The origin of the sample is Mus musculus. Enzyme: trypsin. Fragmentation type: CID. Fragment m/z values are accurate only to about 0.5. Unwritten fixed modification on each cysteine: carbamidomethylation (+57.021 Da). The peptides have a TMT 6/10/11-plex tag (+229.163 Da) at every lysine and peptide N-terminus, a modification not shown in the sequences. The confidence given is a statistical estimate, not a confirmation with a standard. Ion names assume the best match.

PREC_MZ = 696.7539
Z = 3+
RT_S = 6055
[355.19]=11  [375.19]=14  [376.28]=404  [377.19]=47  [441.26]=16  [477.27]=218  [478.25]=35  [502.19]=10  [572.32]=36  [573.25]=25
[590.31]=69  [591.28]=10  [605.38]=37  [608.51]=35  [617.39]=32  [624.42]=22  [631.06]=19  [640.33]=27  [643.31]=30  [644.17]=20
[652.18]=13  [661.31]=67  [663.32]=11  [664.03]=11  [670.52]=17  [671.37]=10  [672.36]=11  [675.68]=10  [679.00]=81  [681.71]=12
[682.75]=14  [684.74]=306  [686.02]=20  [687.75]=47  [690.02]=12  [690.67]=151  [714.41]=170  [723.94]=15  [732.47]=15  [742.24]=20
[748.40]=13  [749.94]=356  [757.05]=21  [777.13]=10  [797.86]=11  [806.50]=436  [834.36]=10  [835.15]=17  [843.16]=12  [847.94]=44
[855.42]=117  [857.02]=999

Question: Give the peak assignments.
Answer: y1 (376.28), y1 iso1 (377.19), y2 (477.27), y2 iso1 (478.25), y3-H2O (572.32), y3 (590.31), y3 iso1 (591.28), b9++ (605.38), y9++ (617.39), y4 (661.31), b10++ (679.00), precursor-H2O+++ (690.67), b12++ (749.94), b13++ (806.50), b14-H2O++ (847.94), b6 (855.42), b14++ (857.02)

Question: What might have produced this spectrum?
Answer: {"QLSIALPQEFAALTK": 0.99}

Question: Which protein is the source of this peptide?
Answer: Liprin-alpha-3 (Ppfia3, P60469), residues 73 to 87.

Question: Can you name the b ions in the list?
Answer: b6, b9, b10, b12, b13 and b14.

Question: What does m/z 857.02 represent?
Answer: That peak, m/z 857.02, is b14++: the first 14 residues (QLSIALPQEFAALT), charge 2+.

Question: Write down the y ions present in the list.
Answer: y1, y2, y3, y4 and y9.